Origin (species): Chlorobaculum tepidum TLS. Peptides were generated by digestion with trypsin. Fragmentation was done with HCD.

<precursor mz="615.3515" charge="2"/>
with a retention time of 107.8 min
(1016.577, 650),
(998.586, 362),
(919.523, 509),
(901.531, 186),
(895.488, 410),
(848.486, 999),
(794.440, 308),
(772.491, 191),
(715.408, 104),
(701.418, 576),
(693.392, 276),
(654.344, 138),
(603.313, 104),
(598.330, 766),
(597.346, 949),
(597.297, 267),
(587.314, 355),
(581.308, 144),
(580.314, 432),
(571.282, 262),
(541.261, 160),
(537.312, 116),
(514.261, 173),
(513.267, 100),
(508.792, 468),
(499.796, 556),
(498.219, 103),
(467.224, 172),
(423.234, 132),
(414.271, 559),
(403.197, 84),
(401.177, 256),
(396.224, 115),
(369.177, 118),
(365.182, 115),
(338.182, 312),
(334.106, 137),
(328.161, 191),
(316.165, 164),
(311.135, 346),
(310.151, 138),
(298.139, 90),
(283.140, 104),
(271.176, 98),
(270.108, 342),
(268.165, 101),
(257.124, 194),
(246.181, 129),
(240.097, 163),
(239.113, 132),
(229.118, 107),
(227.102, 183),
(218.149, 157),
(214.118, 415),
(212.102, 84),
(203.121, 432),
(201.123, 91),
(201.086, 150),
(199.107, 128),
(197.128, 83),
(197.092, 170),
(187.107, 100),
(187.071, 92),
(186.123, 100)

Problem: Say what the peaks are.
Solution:
| m/z | ion |
|---|---|
| 218.149 | y2 +AK |
| 414.271 | y4 +PV |
| 701.418 | y7 +SLS |
| 848.486 | y8 +F |
| 919.523 | y9 +A |
| 1016.577 | y10 +P |
| 508.792 | y10²⁺ |
| 214.118 | b2 +VN |
| 201.123 | y2-NH3 |
| 197.092 | b2-NH3 |
| 365.182 | b4-NH3 |
| 186.123 | a2 |
| 268.165 | internal PVA |
| 283.140 | internal NPA |
| 316.165 | internal PAF |
| 403.197 | internal PAFS |
| 603.313 | internal PAFSLS |

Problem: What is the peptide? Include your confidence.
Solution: VNPAFSLSPVAK, probable
Further peaks fit a co-eluting peptide: DAM[Oxidation]TTLLEYR, 2+, precursor 614.80. Ions: b2 187.071, b3 334.106, y2 338.182, y3 467.224, y5 693.392, y6 794.440, y7 895.488